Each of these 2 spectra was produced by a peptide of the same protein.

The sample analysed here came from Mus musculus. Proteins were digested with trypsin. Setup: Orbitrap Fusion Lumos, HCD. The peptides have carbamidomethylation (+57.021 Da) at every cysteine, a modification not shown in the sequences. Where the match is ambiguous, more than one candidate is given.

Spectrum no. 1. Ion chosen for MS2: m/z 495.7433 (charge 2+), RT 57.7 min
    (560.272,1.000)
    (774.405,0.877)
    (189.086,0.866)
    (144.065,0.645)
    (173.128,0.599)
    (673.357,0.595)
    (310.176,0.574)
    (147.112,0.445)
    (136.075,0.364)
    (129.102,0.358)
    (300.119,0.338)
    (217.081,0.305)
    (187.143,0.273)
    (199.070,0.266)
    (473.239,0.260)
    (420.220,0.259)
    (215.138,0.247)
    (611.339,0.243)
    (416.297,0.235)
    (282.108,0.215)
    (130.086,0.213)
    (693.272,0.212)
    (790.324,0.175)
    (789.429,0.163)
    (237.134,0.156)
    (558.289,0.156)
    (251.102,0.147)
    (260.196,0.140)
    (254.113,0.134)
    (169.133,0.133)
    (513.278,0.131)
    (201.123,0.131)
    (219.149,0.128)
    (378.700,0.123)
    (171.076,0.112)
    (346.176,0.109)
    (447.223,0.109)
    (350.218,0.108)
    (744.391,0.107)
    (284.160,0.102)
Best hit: DTTLSYYK, confident
Fragment annotation: 147.112 (y1); 310.176 (y2); 473.239 (y3); 560.272 (y4); 673.357 (y5); 774.405 (y6); 217.081 (b2); 129.102 (y1-H2O); 130.086 (y1-NH3); 378.700 (y6-H2O++); 199.070 (b2-H2O); 300.119 (b3-H2O); 189.086 (a2); 173.128 (LS-CO internal); 187.143 (TL-CO internal); 201.123 (LS internal); 215.138 (TL internal); 251.102 (SY internal); 136.075 (imm Y)

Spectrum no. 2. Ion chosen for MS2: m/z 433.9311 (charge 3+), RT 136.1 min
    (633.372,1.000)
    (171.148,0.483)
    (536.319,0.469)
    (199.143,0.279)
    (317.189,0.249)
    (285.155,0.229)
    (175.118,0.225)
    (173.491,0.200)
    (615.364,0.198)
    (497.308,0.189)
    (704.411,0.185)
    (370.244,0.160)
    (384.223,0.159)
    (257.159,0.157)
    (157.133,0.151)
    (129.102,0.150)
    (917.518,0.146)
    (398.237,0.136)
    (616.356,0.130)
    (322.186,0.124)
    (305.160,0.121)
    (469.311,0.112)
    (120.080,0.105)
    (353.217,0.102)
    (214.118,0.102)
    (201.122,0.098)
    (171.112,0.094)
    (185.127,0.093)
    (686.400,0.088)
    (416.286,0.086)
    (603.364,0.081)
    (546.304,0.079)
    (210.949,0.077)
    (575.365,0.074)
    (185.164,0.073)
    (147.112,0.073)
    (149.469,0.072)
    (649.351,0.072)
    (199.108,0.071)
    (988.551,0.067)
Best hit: VVLAGGVAPTLFR, confident
Fragment annotation: 175.118 (y1); 322.186 (y2); 536.319 (y4); 633.372 (y5); 317.189 (y5++); 704.411 (y6); 917.518 (y9); 988.551 (y10); 199.143 (b2); 497.308 (b6); 305.160 (y2-NH3); 615.364 (y5-H2O); 686.400 (y6-H2O); 171.148 (a2); 469.311 (a6); 157.133 (LA-CO internal); 171.112 (VA internal); 185.127 (LA internal); 199.108 (PT internal); 214.118 (GGV internal); 285.155 (AGGV internal); 120.080 (imm F)

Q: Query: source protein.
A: Fermitin family homolog 3 (Fermt3, Q8K1B8).

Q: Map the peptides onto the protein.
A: VVLAGGVAPTLFR (167-179), DTTLSYYK (378-385).

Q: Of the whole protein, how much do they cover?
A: Of the 665 residues in the protein, the peptides cover 21, or 3%.